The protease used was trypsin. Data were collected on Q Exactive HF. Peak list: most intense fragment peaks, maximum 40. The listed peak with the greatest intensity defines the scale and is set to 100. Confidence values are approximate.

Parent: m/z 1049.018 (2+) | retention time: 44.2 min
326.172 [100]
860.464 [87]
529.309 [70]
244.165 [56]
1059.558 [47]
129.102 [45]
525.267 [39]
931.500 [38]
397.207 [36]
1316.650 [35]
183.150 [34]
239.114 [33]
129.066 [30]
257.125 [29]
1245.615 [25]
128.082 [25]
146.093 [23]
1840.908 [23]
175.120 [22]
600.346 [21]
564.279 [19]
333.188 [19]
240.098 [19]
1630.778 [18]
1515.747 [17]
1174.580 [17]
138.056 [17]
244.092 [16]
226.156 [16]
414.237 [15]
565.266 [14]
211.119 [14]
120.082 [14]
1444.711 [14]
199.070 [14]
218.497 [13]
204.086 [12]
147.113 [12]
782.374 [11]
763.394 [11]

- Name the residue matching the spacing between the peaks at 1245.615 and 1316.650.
  The gap equals 71.035 and corresponds to alanine (A), which has a residue mass of 71.037.

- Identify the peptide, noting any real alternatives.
  QQPLDAQAADQAPYAPVSAR
Confidence: 0.99

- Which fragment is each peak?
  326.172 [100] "internal PLD"
860.464 [87] "y(8)"
529.309 [70] "y(5)"
244.165 [56] "?"
1059.558 [47] "y(10)"
129.102 [45] "?"
525.267 [39] "internal PLDAQ"
931.500 [38] "y(9)"
397.207 [36] "internal PLDA"
1316.650 [35] "y(13)"
183.150 [34] "?"
239.114 [33] "b(2)-H2O"
129.066 [30] "?"
257.125 [29] "b(2)"
1245.615 [25] "y(12)"
128.082 [25] "?"
146.093 [23] "?"
1840.908 [23] "y(18)"
175.120 [22] "y(1)"
600.346 [21] "y(6)"
564.279 [19] "b(5)-H2O"
333.188 [19] "y(3)"
240.098 [19] "b(2)-NH3"
1630.778 [18] "y(16)"
1515.747 [17] "y(15)"
1174.580 [17] "y(11)"
138.056 [17] "?"
244.092 [16] "internal DQ"
226.156 [16] "?"
414.237 [15] "?"
565.266 [14] "b(5)-NH3"
211.119 [14] "?"
120.082 [14] "?"
1444.711 [14] "y(14)"
199.070 [14] "?"
218.497 [13] "?"
204.086 [12] "?"
147.113 [12] "?"
782.374 [11] "?"
763.394 [11] "?"